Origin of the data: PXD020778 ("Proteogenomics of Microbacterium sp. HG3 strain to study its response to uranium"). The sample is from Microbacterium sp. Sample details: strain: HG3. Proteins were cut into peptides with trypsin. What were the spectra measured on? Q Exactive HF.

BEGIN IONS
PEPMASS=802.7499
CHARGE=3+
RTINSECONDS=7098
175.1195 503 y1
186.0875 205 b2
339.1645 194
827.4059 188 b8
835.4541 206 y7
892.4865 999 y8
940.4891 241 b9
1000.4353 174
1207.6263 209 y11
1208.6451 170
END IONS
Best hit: NADALRDAISTADSIGFELSALR (prob. 0.90)
Calculated monoisotopic mass: 2405.2187 Da
Mass error: +3.8 ppm
Matched intensity: 83%
Order taken from the database: N1-A2, D3-A8, S10-A12, D13-I15, F17-L22